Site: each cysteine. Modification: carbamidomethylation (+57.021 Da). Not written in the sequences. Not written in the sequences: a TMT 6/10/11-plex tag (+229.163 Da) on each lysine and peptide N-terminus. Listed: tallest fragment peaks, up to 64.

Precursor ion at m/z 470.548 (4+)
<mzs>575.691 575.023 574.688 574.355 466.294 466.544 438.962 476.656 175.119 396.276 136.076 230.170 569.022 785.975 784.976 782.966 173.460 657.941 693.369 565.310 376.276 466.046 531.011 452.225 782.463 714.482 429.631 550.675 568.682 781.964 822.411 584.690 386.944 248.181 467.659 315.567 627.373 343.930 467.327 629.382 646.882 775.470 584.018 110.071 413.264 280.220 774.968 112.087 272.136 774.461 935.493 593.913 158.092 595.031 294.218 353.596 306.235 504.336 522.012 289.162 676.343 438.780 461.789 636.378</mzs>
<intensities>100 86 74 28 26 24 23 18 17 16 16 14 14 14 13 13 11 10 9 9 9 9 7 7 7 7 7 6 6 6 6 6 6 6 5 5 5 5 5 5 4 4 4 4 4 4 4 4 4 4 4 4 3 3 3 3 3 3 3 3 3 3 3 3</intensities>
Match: KKLEQLYNR (99%)
Modified residues: only the fixed ones; Calculated monoisotopic mass: 1878.1660 Da; Share of listed intensity explained: 36%; Backbone bonds with an ion: 8 of 8; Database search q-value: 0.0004; Taxon: Homo sapiens; Measured neutral mass: 1878.163 Da; Residues the ladder does not order: none
Peaks accounted for:
immonium R-NH3	112.09
immonium Y	136.08
y1-NH3	158.09
y1	175.12
cleaved tag	230.17
y2-NH3	272.14
y2	289.16
b1^2	294.22
b2^3	315.57
b4^3	396.28
b5^3	438.96
y3	452.23
prec-H2O^4	466.05
prec-NH3^4	466.29
prec-NH3^4 M+1	466.54
b6^3	476.66
b7^3	531.01
y4	565.31
b8^3	569.02
b4^2	593.91
y8^2	646.88
b5^2	657.94
y5-NH3	676.34
y5	693.37
b6^2	714.48
y6	822.41
y7	935.49

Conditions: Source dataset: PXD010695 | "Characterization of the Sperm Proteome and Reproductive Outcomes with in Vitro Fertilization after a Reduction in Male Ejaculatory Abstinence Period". The sample was obtained from Homo sapiens. Recorded for this sample: material: sperm from semen; clinical group: normal. Proteins were digested with trypsin. The instrument was Orbitrap Fusion, and the fragmentation method was HCD.